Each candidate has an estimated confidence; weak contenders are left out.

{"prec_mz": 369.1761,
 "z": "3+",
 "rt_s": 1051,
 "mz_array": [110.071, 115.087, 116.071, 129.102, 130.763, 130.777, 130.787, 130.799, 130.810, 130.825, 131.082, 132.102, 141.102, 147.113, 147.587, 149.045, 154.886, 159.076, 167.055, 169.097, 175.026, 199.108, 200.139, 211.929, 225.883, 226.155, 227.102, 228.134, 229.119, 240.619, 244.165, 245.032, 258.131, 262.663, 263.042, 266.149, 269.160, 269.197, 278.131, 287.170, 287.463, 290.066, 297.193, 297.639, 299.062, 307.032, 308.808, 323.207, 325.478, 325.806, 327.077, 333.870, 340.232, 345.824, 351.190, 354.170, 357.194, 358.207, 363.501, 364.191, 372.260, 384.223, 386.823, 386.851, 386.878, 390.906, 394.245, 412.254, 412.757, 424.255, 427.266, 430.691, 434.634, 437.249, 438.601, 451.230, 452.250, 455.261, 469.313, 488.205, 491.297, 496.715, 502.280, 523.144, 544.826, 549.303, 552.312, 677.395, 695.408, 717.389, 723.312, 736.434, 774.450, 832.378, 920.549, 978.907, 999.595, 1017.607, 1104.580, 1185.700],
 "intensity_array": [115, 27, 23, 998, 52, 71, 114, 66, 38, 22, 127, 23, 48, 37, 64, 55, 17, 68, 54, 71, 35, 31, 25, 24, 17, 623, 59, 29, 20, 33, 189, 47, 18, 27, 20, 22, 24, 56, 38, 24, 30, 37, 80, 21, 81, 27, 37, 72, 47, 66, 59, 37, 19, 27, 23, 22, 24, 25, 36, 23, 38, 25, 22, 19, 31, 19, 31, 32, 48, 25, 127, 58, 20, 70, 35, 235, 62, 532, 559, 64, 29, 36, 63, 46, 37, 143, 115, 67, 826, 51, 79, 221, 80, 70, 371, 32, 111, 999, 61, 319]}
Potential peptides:
  RHGENEHNL (good)
Chemical formula: C44H68N18O16; Calculated monoisotopic mass: 1104.5061 Da; Mass error: +0.4 ppm; Explained intensity: 5%; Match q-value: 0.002; Observed mass: 1104.506 Da
Peak identities:
- imm(H), 110.071
- y1, 132.102
- b2^2, 147.587
- y2-H2O, 228.134
- y2-NH3, 229.119
- b4^2, 240.619
- b5^2, 297.639
- b3, 351.190
- precursor-NH3^3, 363.501
- b7^2, 430.691
- b6, 723.312

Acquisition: The specimen is from Homo sapiens. Sample details: material: lung tumor tissue; clinical group: non-small cell lung carcinoma; extract: MHC class I immunoprecipitation (W6/32), eluted peptides. No protease step here; the peptides were measured undigested. Spectra from orbitrap.